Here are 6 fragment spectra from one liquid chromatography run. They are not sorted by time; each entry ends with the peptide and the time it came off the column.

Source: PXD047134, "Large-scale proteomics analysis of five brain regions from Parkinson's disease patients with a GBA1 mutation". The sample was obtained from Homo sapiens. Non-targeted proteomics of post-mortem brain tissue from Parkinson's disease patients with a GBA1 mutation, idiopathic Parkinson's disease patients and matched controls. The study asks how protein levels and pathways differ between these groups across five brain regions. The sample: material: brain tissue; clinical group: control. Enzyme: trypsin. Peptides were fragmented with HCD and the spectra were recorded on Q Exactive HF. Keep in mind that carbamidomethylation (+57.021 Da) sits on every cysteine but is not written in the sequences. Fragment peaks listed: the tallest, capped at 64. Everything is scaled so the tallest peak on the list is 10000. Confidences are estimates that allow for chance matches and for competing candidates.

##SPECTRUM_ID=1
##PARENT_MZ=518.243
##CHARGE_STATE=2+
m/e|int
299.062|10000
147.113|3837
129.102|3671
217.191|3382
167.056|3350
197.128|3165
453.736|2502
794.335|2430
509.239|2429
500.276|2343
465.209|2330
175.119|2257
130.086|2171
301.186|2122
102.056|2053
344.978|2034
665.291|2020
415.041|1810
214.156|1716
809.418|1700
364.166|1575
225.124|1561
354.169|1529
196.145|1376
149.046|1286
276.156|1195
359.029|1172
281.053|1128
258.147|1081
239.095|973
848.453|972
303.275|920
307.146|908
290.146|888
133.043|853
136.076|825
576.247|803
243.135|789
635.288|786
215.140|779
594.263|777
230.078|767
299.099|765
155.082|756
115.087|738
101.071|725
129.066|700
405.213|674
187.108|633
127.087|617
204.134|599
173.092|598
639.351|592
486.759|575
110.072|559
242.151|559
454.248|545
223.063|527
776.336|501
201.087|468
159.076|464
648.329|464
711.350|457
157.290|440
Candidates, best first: {"QLEAETGCK": "99%"}
Peak assignments: {"a1": 101.071, "imm(E)": 102.056, "y1-H2O": 129.102, "y1-NH3": 130.086, "imm(C(cam))": 133.043, "y1": 147.113, "a2": 214.156, "b2-NH3": 225.124, "b2": 242.151, "y2": 307.146, "b3-NH3": 354.169, "y3": 364.166, "y4": 465.209, "prec-H2O++": 509.239, "y5-H2O": 576.247, "y5": 594.263, "y6": 665.291, "y7-H2O": 776.336, "y7": 794.335}
RT (min): 25.5

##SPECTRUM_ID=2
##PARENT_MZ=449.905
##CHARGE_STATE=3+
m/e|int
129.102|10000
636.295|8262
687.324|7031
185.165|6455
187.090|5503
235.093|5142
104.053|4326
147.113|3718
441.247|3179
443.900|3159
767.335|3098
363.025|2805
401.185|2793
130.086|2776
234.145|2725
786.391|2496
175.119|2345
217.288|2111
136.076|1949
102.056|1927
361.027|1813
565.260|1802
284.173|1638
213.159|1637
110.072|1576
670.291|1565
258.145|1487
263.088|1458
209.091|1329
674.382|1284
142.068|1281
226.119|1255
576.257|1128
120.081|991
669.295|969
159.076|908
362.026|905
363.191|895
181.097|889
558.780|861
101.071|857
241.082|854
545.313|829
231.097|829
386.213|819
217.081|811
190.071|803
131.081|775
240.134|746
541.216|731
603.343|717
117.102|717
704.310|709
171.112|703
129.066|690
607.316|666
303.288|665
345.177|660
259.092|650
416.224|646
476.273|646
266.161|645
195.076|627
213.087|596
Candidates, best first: {"EEVKKEELESK": "99%"}
Peak assignments: {"a1": 102.056, "y1-H2O": 129.102, "y1-NH3": 130.086, "y1": 147.113, "a2": 231.097, "y2": 234.145, "b2-H2O": 241.082, "b2": 259.092, "y3-H2O": 345.177, "y3": 363.191, "prec-H2O+++": 443.900, "y4": 476.273, "y9++": 545.313}
RT (min): 22.1

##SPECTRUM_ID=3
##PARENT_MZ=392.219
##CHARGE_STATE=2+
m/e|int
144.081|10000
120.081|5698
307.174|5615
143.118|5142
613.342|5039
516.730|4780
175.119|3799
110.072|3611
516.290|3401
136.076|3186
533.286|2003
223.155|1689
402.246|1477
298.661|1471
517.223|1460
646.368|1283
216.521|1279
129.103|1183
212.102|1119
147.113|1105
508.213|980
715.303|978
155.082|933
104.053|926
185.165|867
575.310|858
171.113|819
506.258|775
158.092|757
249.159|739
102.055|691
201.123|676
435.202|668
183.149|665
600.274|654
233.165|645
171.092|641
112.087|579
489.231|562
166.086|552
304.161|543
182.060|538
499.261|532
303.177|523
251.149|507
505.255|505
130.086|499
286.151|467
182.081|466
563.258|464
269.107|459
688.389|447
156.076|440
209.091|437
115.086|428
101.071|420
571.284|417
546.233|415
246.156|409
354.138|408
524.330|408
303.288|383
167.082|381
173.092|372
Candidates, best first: {"HIGMGLR": "90%"}
Peak assignments: {"imm(M)": 104.053, "imm(H)": 110.072, "imm(R-NH3)": 112.087, "y1-NH3": 158.092, "y1": 175.119, "a2": 223.155, "b2": 251.149, "y5": 533.286, "y6": 646.368}
RT (min): 46.6

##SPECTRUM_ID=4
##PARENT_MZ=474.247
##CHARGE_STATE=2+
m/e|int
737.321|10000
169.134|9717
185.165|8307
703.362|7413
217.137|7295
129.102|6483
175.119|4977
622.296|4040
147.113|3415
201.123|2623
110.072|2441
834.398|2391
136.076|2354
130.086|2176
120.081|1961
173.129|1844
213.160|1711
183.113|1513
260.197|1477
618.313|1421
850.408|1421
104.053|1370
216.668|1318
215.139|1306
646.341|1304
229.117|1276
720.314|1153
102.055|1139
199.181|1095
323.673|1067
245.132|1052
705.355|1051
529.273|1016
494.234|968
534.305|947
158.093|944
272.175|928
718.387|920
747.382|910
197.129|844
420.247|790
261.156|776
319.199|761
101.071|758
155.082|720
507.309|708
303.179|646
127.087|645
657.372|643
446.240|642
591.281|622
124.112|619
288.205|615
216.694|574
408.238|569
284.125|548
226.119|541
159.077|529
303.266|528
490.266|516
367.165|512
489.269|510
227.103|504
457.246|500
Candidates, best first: {"LMGPETTAK": "99%"}
Peak assignments: {"imm(E)": 102.055, "imm(M)": 104.053, "y1-H2O": 129.102, "y1-NH3": 130.086, "y1": 147.113, "y2-NH3": 201.123, "a2": 217.137, "b2": 245.132, "int GPE": 284.125, "y3": 319.199, "y6++": 323.673, "y4": 420.247, "y6": 646.341, "y7": 703.362, "y8": 834.398}
RT (min): 41.3

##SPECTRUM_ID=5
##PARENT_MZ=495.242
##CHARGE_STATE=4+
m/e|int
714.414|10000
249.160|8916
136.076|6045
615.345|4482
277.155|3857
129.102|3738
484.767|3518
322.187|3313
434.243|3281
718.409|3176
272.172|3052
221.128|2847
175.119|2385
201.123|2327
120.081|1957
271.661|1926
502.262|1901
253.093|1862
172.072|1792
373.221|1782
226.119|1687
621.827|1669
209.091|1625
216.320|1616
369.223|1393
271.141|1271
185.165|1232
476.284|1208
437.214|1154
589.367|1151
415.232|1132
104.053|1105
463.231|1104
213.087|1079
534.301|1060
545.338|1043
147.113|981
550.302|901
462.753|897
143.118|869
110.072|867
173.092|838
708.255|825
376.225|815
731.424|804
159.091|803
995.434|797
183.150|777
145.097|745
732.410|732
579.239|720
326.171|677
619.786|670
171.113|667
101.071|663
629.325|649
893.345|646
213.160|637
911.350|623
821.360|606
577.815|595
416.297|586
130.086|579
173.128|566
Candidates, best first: {"DHPLMDDSVTPIDNRPR": "99%"}
Peak assignments: {"imm(M)": 104.053, "imm(H)": 110.072, "y1": 175.119, "b2": 253.093, "y4++": 271.661, "y2": 272.172, "y7++": 434.243, "b4": 463.231, "y8++": 484.767, "y9++": 534.301, "y10++": 577.815, "b8-H2O": 893.345, "b8": 911.350}
Probably mixed in: YIVIEPTR, charge 2, m/z 495.79; its peaks: b2 277.155, y3 373.221, b3 376.225, y4 502.262, y5 615.345, y6 714.414
RT (min): 82.9

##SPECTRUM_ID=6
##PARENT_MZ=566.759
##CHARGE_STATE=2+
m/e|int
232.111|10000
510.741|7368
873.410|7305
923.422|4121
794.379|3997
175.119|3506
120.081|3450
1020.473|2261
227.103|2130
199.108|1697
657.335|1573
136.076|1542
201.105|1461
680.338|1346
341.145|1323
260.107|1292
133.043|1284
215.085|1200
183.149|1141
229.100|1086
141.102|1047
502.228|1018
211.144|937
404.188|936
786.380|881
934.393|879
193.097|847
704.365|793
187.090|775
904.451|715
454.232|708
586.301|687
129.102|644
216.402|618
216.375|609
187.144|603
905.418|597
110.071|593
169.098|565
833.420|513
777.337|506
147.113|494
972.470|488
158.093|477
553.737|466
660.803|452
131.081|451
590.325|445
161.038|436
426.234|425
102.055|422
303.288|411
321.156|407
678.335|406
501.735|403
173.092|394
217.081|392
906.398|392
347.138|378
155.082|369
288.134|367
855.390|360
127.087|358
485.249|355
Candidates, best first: {"CVSEATFYR": "99%"}
Peak assignments: {"imm(E)": 102.055, "imm(F)": 120.081, "a1": 133.043, "imm(Y)": 136.076, "int AT-H2O": 155.082, "y1-NH3": 158.093, "int AT": 173.092, "y1": 175.119, "int SE": 217.081, "a2": 232.111, "b2": 260.107, "y2-NH3": 321.156, "b3": 347.138, "y3": 485.249, "y4": 586.301, "y5": 657.335, "y6": 786.380, "y7-H2O": 855.390, "y7": 873.410, "y8": 972.470}
Probably mixed in: LPENLYNDR, charge 2, m/z 567.28; its peaks: b2 211.144, y3 404.188, b4 454.232, y5 680.338, y6 794.379, y7 923.422, y8 1020.473
RT (min): 72.6